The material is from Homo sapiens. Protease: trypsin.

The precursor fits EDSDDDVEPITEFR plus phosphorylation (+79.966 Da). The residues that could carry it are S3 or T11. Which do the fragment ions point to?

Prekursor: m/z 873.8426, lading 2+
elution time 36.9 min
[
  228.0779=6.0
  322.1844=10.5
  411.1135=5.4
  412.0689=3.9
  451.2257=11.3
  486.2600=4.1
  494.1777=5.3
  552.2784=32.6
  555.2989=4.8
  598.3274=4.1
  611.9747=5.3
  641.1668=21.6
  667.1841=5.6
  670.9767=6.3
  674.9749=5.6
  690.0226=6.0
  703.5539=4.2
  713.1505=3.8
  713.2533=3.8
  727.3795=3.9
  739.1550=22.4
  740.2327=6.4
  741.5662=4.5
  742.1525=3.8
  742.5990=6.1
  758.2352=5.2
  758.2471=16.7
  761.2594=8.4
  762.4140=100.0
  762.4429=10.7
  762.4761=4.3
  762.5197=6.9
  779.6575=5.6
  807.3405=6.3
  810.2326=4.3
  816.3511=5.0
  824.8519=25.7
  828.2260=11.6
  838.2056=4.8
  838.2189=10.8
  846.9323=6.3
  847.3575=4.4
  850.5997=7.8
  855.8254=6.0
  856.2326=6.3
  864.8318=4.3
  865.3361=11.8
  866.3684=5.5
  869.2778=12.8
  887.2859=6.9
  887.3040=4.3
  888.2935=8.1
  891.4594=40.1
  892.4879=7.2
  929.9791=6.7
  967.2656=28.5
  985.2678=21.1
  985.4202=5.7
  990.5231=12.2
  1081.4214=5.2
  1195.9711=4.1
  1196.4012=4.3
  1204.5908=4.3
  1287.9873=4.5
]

For y4 at 552.2784, y6 at 762.4140 and y7 at 891.4594, S3 gives a match and placement on T11 gives none. The site of modification is S3; the peptide is EDS(ph)DDDVEPITEFR.

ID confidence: 99%
Fragment annotation: 322.1844 [y2]; 451.2257 [y3]; 552.2784 [y4]; 762.4140 [y6]; 891.4594 [y7]; 990.5231 [y8]; 412.0689 [b3]; 856.2326 [b7]; 985.2678 [b8]; 739.1550 [b6-H2O]; 758.2471 [b7-H3PO4]; 838.2189 [b7-H2O]; 887.2859 [b8-H3PO4]; 967.2656 [b8-H2O]; 828.2260 [a7]; 824.8519 [prec-H3PO4++]; 864.8318 [prec-H2O++]; 865.3361 [prec-NH3++]